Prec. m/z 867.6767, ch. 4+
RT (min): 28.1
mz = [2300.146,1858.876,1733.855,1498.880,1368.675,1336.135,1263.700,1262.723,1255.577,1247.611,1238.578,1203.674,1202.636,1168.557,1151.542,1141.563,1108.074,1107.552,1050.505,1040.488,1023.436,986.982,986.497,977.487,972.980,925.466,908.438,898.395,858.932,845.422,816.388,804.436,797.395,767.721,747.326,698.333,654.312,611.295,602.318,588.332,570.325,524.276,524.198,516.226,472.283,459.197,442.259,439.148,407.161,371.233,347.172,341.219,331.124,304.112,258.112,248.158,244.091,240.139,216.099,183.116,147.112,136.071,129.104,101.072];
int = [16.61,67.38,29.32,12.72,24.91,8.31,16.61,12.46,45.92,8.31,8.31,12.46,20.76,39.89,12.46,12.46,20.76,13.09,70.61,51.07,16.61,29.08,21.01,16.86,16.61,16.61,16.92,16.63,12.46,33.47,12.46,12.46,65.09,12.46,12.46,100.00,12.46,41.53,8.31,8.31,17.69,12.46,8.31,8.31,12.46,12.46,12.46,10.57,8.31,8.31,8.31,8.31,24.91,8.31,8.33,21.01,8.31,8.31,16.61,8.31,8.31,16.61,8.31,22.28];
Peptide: EKLAQFGSDLITEHSSDIQLSQDQVSSEFTK
Confidence: 0.95
Formula: C149H235N39O56
Error: +1.1 ppm
Share of listed intensity explained: 65%
Backbone bonds with an ion: 17 of 30
Residues whose order the peaks leave open: E1-L3, F6-I11, T12-D17, E28-F29
Peak identities:
Imm-Q	101.072
y1+	147.112
internal-SQ	216.099
internal-QD	244.091
y2+	248.158
internal-SSE	304.112
internal-SQD	331.124
internal-AQF	347.172
b3+	371.233
b4+	442.259
y4+	524.276
b5+	570.325
y5+	611.295
y6+	698.333
y7+	797.395
y8-NH3+	908.438
y8+	925.466
b18-H2O++	977.487
b18++	986.497
y9+	1040.488
b19++	1050.505
b21-H2O++	1141.563
y10-NH3+	1151.542
y10+	1168.557
b11+	1202.636
y11-NH3+	1238.578
y11+	1255.577
b24++	1336.135
y12+	1368.675
b17+	1858.876
b21+	2300.146

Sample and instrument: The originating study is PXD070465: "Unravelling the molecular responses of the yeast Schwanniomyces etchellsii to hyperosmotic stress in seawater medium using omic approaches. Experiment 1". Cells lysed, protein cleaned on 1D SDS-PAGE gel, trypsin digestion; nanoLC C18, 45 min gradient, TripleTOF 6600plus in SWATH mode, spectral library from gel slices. Sample details: organism: Schwanniomyces etchellsii; strain: CECT 11406; material: yeast cells. Digestion was done with trypsin. Spectrometer: TripleTOF 6600+.